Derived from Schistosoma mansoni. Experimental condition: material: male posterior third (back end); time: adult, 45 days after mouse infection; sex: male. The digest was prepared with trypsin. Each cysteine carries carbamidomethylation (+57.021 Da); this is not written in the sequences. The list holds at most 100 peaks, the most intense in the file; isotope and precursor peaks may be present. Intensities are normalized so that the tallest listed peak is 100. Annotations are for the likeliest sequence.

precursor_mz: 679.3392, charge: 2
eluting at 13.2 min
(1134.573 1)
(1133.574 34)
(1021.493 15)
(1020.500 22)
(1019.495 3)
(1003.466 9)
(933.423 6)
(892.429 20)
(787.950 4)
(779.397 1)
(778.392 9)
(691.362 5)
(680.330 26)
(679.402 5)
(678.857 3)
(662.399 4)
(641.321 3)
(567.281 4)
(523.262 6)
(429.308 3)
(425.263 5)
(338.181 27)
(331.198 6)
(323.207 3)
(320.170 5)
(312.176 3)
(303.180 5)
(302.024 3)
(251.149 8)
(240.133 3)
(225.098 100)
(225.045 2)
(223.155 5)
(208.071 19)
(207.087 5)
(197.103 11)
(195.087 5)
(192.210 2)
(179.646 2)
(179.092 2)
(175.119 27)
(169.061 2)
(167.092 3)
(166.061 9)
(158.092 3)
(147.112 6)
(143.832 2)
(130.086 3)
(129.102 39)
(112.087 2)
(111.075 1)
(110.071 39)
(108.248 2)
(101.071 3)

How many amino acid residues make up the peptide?
Peptide length = 11 residues.

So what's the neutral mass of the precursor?
1356.664 Da, i.e. (m/z − 1.00728) × 2.

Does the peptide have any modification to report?
No modifications to list.

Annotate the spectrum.
imm(Q): 101.071
imm(H): 110.071
imm(H) iso1: 111.075
imm(R-NH3): 112.087
y1-NH3: 158.092
y1: 175.119
a2: 197.103
b2-H2O: 207.087
HL-CO internal: 223.155
b2: 225.098
HL internal: 251.149
y2: 312.176
b3-H2O: 320.170
b3: 338.181
y3: 425.263
y5: 691.362
y6: 778.392
y6 iso1: 779.397
y7: 892.429
b8: 933.423
y8-NH3: 1003.466
y8: 1020.500
y9: 1133.574
y9 iso1: 1134.573

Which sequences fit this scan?
* SHLQNSHELHR: 99%